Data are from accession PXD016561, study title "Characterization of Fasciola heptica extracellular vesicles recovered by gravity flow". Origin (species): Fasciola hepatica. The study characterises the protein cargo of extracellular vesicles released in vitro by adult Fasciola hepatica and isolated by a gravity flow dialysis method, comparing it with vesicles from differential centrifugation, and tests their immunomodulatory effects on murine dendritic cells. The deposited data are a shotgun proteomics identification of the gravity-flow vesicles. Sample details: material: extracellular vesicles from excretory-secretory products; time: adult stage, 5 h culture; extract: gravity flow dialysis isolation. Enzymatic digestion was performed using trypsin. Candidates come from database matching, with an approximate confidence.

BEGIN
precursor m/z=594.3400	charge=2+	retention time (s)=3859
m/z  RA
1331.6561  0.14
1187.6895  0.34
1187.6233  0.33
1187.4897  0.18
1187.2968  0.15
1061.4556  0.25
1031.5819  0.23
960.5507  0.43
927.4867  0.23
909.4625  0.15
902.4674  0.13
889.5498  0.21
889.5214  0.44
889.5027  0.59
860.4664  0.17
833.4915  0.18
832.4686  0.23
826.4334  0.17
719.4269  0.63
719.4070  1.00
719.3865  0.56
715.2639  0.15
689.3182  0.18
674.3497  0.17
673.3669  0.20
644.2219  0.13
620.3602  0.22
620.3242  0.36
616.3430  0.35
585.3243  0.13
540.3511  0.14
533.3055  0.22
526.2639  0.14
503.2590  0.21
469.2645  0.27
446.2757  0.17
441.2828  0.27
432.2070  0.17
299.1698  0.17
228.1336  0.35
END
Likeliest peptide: GVAAGIVSSSLAR (99%)
PTMs: none; Mass error: -1.3 ppm; Matched intensity: 34%; Bond coverage: 7 of 12; Source protein: Transmembrane protein 9 (D915_006223, A0A4E0R7H7); Taxon: Fasciola hepatica; Precursor neutral mass: 1186.665 Da
Peak identities: 446.2757 y(4), 533.3055 y(5), 620.3242 y(6), 719.4070 y(7), 889.5027 y(9), 960.5507 y(10), 1031.5819 y(11), 228.1336 b(3), 299.1698 b(4), 585.3243 precursor-18(2+)